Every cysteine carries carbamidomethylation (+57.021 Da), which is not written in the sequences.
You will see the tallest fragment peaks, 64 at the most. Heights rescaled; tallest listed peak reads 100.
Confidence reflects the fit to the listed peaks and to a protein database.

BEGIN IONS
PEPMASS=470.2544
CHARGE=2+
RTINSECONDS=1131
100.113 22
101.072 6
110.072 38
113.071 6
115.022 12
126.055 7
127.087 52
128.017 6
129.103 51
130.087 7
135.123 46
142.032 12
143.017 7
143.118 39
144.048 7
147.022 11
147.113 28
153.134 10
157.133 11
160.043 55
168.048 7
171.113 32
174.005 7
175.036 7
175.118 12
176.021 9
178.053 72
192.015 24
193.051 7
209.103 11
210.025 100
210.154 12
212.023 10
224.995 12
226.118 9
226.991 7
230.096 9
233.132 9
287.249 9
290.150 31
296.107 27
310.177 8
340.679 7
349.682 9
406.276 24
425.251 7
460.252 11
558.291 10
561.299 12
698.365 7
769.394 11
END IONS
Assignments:
ion	m/z
y1 +K	147.113
y4 +AQN	460.252
y5 +T	561.299
y6 +H	698.365
y6 2+	349.682
y7 +A	769.394
b2 +AV	171.113
y1-H2O	129.103
y1-NH3	130.087
y6-H2O 2+	340.679
a2	143.118
Q immonium	101.072
H immonium	110.072
Possible sequences:
1. AVAHTAQNK (98%)
Mods: none
Calculated mass: 938.4934 Da
Error: +0.9 ppm
Matched intensity: 27%
Backbone bonds with an ion: 5 of 8
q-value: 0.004
Measured neutral mass: 938.494 Da

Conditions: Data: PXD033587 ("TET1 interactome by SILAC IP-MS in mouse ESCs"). Sampled organism(s): Mus musculus. FLAG immunoprecipitation, SDS elution, SDS-PAGE with 5-7 gel slices per lane, trypsin digestion; nano reverse-phase C18 LC, LTQ-Orbitrap Velos with CID; SILAC light versus heavy (Lys6 or Lys8/Arg10) label swap. Sample conditions: material: embryonic stem cells; silac mix: Tet1 FLAG IP (light) vs empty vector IP (heavy). Cleaved with trypsin. Tandem mass spectra were obtained on LTQ Orbitrap Velos by means of HCD fragmentation.